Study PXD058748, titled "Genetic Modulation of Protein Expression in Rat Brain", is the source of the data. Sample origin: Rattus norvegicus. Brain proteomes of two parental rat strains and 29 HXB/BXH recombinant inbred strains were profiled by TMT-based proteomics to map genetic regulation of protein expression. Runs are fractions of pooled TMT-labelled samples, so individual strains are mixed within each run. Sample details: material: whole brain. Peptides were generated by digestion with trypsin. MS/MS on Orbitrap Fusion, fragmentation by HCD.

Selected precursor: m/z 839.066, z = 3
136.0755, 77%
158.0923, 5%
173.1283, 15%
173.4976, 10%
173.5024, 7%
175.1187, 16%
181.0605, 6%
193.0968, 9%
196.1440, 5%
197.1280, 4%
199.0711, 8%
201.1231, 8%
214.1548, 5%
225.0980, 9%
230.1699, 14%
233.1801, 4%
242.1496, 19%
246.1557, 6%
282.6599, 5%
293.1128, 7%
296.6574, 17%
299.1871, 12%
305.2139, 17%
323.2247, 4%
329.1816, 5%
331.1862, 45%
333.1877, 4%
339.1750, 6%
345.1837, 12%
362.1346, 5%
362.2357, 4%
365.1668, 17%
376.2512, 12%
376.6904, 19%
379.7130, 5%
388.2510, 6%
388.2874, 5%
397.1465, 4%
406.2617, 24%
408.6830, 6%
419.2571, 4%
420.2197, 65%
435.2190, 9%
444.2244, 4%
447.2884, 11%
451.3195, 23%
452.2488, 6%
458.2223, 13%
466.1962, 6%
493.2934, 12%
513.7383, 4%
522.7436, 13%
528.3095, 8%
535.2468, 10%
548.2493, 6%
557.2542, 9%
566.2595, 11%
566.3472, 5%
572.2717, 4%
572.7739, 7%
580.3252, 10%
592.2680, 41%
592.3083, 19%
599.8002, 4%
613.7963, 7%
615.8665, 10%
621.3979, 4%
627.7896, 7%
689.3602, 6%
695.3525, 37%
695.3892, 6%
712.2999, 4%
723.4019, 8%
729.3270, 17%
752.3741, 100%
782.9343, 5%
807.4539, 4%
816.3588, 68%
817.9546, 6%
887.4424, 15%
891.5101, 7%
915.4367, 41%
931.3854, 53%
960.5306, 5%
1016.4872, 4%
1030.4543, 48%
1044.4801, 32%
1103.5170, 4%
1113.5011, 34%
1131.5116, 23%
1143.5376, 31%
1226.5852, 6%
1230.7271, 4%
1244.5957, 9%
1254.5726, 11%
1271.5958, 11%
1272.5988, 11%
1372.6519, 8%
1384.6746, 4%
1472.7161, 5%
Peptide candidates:
1. [+304.2071]-TSSDGYESLQLVDSHGDSSAR	secure, 99%
Elemental formula: C97[13C]7H164N28[15N]2O42; Calculated mass: 2514.1795 Da
Identified fragments: 136.0755 = imm(Y) | 158.0923 = y1-NH3 | 173.1283 = internal-SL-CO | 175.1187 = y1 | 201.1231 = internal-SL | 214.1548 = internal-LQ-CO | 225.0980 = internal-SH | 242.1496 = internal-LQ | 246.1557 = y2 | 293.1128 = internal-YE | 305.2139 = whole tag | 329.1816 = internal-SLQ | 333.1877 = y3 | 365.1668 = y7 2+ | 397.1465 = internal-DSHG | 406.2617 = b1 | 408.6830 = y8 2+ | 420.2197 = y4 | 458.2223 = internal-ESLQ | 466.1962 = y9 2+ | 493.2934 = b2 | 535.2468 = y5 | 572.2717 = y11 2+ | 580.3252 = b3 | 592.2680 = y6 | 627.7896 = y12-NH3 2+ | 695.3525 = b4 | 712.2999 = y7-NH3 | 729.3270 = y7 | 752.3741 = b5 | 816.3588 = y8 | 887.4424 = a6 | 915.4367 = b6 | 931.3854 = y9 | 1016.4872 = a7 | 1030.4543 = y10 | 1044.4801 = b7 | 1103.5170 = a8 | 1113.5011 = b8-H2O | 1131.5116 = b8 | 1143.5376 = y11 | 1226.5852 = b9-H2O | 1244.5957 = b9 | 1254.5726 = y12-NH3 | 1271.5958 = y12 | 1272.5988 = y12 isotope | 1372.6519 = b10 | 1384.6746 = y13